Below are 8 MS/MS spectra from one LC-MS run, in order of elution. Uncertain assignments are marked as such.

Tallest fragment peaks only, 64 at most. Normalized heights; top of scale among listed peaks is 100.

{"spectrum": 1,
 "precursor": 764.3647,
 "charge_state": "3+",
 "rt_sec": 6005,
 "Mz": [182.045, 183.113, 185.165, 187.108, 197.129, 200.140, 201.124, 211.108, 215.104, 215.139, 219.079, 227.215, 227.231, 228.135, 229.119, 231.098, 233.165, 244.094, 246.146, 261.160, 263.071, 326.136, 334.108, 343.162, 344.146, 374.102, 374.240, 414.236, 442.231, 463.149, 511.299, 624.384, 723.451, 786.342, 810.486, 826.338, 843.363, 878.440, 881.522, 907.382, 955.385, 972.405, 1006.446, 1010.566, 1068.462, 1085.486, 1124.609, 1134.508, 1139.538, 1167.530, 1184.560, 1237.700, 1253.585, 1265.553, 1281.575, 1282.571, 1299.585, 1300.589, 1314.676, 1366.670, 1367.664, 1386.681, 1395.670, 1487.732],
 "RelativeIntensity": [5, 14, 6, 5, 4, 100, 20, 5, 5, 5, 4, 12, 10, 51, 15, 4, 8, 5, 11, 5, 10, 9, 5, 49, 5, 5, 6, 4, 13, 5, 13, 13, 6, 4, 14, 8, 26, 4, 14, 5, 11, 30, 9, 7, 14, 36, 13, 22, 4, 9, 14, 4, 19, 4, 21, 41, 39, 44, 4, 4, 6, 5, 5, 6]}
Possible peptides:
  VEDM[+15.9949]AELTC[+45.9877]LNEASVLHNLK | fairly high, 90%
Peak assignments: 201.124 a2, 211.108 b2-H2O, 229.119 b2, 326.136 b3-H2O, 344.146 b3, 374.240 y3, 511.299 y4, 624.384 y5, 723.451 y6, 786.342 b7-H2O, 810.486 y7, 881.522 y8, 1010.566 y9, 1124.609 y10, 1237.700 y11, 1386.681 y12, 1487.732 y13

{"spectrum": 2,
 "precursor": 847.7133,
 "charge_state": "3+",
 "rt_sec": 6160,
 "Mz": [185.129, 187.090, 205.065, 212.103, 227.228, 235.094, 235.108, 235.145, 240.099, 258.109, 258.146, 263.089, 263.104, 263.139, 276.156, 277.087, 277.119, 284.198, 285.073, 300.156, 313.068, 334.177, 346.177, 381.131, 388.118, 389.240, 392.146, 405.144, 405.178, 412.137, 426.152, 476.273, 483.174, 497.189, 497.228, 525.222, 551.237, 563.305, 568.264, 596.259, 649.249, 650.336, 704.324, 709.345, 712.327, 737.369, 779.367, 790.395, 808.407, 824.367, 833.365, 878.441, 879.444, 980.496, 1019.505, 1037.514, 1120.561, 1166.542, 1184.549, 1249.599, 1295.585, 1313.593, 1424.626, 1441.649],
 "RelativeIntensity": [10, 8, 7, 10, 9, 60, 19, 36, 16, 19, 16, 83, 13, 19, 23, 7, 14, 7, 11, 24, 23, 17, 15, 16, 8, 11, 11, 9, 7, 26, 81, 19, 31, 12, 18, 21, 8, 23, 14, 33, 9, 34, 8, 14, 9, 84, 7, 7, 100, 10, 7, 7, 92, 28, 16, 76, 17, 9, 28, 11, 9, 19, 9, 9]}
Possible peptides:
  LC[+45.9877]YVALDFEQEM[+15.9949]GTAASSSSLEK | fairly high, 90%
Peak assignments: 185.129 int AL, 205.065 int M[+15.9949]G, 235.094 a2, 235.108 int DF-CO, 235.145 int YV-CO, 240.099 int EQ-H2O, 258.109 int EQ, 258.146 y2-H2O, 263.089 b2, 263.104 int DF, 263.139 int YV, 276.156 y2, 277.087 int EM[+15.9949], 277.119 int FE, 284.198 int VAL, 285.073 int C[+45.9877]Y-CO, 300.156 int ALD, 313.068 int C[+45.9877]Y, 334.177 int YVA, 389.240 y3, 392.146 int DFE, 405.144 int QEM[+15.9949], 405.178 int FEQ, 412.137 int C[+45.9877]YV, 426.152 b3, 476.273 y4, 483.174 int C[+45.9877]YVA, 497.228 a4, 525.222 b4, 563.305 y5, 568.264 a5, 596.259 b5, 650.336 y6, 709.345 b6, 712.327 y14-H2O^2, 737.369 y7, 790.395 y8-H2O, 808.407 y8, 824.367 b7, 879.444 y9, 980.496 y10, 1019.505 y11-H2O, 1037.514 y11, 1166.542 y12-H2O, 1184.549 y12, 1249.599 y13-CH4SO, 1295.585 y13-H2O, 1313.593 y13, 1424.626 y14-NH3, 1441.649 y14

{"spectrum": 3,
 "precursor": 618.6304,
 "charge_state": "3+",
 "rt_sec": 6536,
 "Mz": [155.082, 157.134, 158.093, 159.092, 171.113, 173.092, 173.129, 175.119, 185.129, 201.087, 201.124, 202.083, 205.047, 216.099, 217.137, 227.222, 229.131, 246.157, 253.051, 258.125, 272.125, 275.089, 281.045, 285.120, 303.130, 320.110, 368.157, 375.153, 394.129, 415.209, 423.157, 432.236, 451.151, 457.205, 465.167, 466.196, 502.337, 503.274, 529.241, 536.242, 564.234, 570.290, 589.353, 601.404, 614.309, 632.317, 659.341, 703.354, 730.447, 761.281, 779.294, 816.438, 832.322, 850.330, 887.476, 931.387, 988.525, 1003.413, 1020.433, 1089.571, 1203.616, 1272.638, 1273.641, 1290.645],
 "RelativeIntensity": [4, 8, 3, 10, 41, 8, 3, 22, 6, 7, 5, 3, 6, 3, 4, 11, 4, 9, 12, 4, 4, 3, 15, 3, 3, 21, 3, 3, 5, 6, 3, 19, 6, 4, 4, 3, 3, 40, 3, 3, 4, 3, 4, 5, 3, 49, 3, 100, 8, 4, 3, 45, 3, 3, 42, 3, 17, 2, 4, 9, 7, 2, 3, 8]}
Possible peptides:
  AVC[+45.9877]MLSNTTAIAEAWAR | fairly high, 90%
Peak assignments: 155.082 int TA-H2O, 157.134 int AI-CO, 158.093 y1-NH3, 159.092 imm W, 171.113 b2, 173.092 int TA, 173.129 int LS-CO, 175.119 y1, 185.129 int AI, 201.087 int AE, 201.124 int LS, 202.083 int SN, 216.099 int NT, 229.131 y2-NH3, 246.157 y2, 253.051 int C[+45.9877]M-CO, 258.125 int AW, 272.125 int AEA, 281.045 int C[+45.9877]M, 285.120 int SNT-H2O, 303.130 int SNT, 320.110 b3, 394.129 int C[+45.9877]ML, 415.209 y3-NH3, 423.157 a4, 432.236 y3, 451.151 b4, 503.274 y4, 536.242 a5, 564.234 b5, 614.309 y5-H2O, 632.317 y5, 703.354 y6, 816.438 y7, 887.476 y8, 988.525 y9, 1020.433 b10-H2O, 1089.571 y10, 1203.616 y11, 1272.638 y12-H2O, 1273.641 y12-H2O iso1, 1290.645 y12

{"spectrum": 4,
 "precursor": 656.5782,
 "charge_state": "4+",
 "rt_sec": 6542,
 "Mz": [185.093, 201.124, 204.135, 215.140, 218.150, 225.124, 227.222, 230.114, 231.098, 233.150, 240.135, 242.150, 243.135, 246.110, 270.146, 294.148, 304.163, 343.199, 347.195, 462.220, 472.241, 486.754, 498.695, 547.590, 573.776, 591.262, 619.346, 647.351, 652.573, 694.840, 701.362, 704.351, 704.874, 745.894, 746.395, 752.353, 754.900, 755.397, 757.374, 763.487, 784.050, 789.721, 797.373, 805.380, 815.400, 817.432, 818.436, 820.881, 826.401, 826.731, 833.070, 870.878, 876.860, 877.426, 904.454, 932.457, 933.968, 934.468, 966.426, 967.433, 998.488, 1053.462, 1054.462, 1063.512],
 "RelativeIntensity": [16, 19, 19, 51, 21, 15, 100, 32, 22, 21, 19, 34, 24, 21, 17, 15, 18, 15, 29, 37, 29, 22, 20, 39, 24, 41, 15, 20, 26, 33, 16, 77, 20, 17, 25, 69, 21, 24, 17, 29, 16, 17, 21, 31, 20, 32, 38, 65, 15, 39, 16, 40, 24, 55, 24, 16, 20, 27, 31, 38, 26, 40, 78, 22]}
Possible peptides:
  KQELEEILHDLEARVEEEEER | fairly high, 90%
Modified residues: none | Chemical formula: C110H179N31O43 | Theoretical neutral mass: 2622.2773 Da
Peak assignments: 185.093 b3-NH3^2, 240.135 b2-NH3, 304.163 y2, 547.590 y13^3, 573.776 y9^2, 694.840 y11^2, 752.353 y12^2, 757.374 b6, 789.721 y19^3, 820.881 y13^2, 877.426 y14^2, 933.968 y15^2, 934.468 y15^2 iso1, 998.488 y16^2

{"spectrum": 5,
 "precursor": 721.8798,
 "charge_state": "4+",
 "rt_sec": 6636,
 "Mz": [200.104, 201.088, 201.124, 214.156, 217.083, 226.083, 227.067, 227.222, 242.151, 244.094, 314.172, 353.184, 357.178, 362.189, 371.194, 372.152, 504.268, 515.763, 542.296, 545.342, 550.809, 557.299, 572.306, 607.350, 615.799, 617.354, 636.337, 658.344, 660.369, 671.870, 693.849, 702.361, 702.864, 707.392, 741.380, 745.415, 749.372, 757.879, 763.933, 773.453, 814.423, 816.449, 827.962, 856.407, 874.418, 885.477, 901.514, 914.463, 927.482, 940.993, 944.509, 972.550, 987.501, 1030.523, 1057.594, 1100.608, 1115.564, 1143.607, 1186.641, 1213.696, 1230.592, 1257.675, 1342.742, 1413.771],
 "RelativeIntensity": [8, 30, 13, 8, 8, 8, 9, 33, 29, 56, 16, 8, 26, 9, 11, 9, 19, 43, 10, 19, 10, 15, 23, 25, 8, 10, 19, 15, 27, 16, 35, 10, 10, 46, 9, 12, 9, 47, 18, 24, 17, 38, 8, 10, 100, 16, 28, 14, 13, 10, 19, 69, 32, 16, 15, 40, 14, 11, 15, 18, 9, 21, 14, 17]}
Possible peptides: no peptide assigned

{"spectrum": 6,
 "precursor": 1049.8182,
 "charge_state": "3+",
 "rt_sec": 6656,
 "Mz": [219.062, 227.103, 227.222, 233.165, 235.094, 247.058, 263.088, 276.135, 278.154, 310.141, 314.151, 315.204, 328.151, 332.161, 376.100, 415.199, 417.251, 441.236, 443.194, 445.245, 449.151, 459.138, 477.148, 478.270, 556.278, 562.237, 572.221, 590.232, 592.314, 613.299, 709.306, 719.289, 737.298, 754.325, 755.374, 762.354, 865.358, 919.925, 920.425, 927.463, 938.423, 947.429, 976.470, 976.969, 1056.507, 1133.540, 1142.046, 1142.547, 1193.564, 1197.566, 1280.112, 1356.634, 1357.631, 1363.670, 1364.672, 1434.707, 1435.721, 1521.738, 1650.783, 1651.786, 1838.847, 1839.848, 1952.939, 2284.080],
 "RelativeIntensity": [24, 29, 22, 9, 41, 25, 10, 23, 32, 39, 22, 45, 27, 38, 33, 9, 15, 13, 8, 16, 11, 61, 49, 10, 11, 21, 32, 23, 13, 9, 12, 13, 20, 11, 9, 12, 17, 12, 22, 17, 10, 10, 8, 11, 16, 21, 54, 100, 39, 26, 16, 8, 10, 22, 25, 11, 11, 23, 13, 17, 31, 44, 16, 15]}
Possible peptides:
  C[+45.9877]PETLFQPSFIGMESAGIHETAYNSIMK | fairly high, 90%
Peak assignments: 219.062 a2, 227.103 int PE, 247.058 b2, 276.135 int FQ, 278.154 y2, 310.141 int PET-H2O, 314.151 int PSF-H2O, 328.151 int PET, 332.161 int PSF, 376.100 b3, 441.236 int PETL, 445.245 int PSFI, 449.151 a4, 459.138 b4-H2O, 477.148 b4, 478.270 y4, 562.237 a5, 572.221 b5-H2O, 590.232 b5, 592.314 y5, 709.306 a6, 719.289 b6-H2O, 737.298 b6, 755.374 y6, 865.358 b7, 919.925 y17^2, 920.425 y17^2 iso1, 927.463 y8, 976.470 y18^2, 976.969 y18^2 iso1, 1056.507 y9, 1133.540 y21-NH3^2, 1142.046 y21^2, 1142.547 y21^2 iso1, 1193.564 y10, 1197.566 y22-NH3^2, 1363.670 y12, 1364.672 y12 iso1, 1434.707 y13, 1435.721 y13 iso1, 1521.738 y14, 1650.783 y15, 1651.786 y15 iso1, 1838.847 y17, 1839.848 y17 iso1

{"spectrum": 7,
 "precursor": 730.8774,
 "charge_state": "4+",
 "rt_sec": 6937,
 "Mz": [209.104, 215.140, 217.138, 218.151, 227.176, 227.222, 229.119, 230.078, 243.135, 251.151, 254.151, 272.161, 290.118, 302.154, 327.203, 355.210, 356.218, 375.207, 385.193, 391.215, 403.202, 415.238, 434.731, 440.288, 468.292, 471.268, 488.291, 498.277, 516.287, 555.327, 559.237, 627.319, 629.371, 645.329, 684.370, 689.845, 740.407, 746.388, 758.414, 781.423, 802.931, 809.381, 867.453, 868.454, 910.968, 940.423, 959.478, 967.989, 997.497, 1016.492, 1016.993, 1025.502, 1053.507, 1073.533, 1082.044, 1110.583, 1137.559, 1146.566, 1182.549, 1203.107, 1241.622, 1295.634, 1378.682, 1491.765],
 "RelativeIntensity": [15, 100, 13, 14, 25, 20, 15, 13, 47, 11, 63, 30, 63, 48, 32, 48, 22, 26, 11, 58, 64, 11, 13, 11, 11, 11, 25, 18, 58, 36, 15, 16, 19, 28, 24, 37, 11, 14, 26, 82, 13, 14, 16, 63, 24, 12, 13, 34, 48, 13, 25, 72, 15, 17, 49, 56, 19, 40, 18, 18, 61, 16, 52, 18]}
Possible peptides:
  ITGMLLEIDNSELLHMLESPESLHAK | high, 99%
Modified residues: none | Chemical formula: C127H210N32O42S2 | Theoretical neutral mass: 2919.4722 Da
Peak assignments: 209.104 int HA, 215.140 b2, 218.151 y2, 227.176 int LL, 229.119 int ID, 230.078 int DN, 243.135 int LE, 251.151 int LH, 254.151 b3-H2O, 272.161 b3, 290.118 int TGM, 302.154 int GML, 355.210 y3, 356.218 int LLE, 375.207 a4, 385.193 b4-H2O, 391.215 y7^2, 403.202 b4, 415.238 int GMLL, 434.731 y8^2, 468.292 y4, 488.291 a5, 498.277 b5-H2O, 516.287 b5, 555.327 y5, 629.371 b6, 684.370 y6, 689.845 y12^2, 740.407 b7-H2O, 746.388 y13^2, 758.414 b7, 781.423 y7, 802.931 y14^2, 867.453 y15^2, 868.454 y8, 910.968 y16^2, 959.478 y17-NH3^2, 967.989 y17^2, 997.497 y9, 1016.492 y18-H2O^2, 1016.993 y18-NH3^2, 1025.502 y18^2, 1073.533 y19-NH3^2, 1082.044 y19^2, 1110.583 y10, 1137.559 y20-H2O^2, 1146.566 y20^2, 1203.107 y21^2, 1241.622 y11, 1378.682 y12, 1491.765 y13

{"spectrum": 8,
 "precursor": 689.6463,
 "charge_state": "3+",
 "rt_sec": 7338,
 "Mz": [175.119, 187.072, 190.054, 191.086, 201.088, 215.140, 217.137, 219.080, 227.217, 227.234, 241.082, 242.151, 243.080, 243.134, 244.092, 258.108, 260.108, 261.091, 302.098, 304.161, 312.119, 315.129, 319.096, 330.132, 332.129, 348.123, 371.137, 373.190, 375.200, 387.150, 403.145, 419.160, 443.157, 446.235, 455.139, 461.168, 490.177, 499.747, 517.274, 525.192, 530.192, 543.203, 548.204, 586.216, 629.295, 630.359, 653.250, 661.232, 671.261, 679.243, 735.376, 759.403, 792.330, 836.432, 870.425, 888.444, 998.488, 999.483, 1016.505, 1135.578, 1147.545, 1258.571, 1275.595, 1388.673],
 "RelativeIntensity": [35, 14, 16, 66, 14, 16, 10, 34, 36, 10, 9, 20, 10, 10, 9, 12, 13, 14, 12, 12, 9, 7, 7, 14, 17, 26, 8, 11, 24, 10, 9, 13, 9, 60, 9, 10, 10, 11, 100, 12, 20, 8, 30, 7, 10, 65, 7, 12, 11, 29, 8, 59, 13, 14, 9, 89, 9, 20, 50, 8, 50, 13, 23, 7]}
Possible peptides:
  SMEAEMIQMQEELAAAER | high, 99%
Modified residues: none | Chemical formula: C83H139N23O32S3 | Theoretical neutral mass: 2065.9119 Da
Peak assignments: 175.119 y1, 191.086 a2, 201.088 int EA, 215.140 int EL-CO, 219.080 b2, 242.151 int IQ, 243.080 int ME-H2O, 243.134 int EL, 258.108 int QE, 260.108 int QM, 261.091 int ME, 304.161 y2, 312.119 int EAE-H2O, 330.132 int EAE, 332.129 int MEA, 348.123 b3, 373.190 int MIQ, 375.200 y3, 387.150 int QEE, 419.160 b4, 446.235 y4, 461.168 int MEAE, 499.747 y9-H2O^2, 517.274 y5, 530.192 b5-H2O, 548.204 b5, 629.295 y11-H2O^2, 630.359 y6, 661.232 b6-H2O, 679.243 b6, 759.403 y7, 792.330 b7, 888.444 y8, 998.488 y9-H2O, 999.483 y9-NH3, 1016.505 y9, 1147.545 y10, 1258.571 y11-NH3, 1275.595 y11

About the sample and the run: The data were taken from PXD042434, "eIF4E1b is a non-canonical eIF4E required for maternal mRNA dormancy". Derived from Danio rerio. Anti-GFP agarose immunoprecipitation from oocyte or embryo lysates, on-bead tryptic digestion; nanoLC (PepMap C18, 120 min gradient) on Orbitrap Exploris 480 or Orbitrap Eclipse with FAIMS, data-dependent acquisition. Digestion of the proteins employed trypsin. Acquired with HCD fragmentation.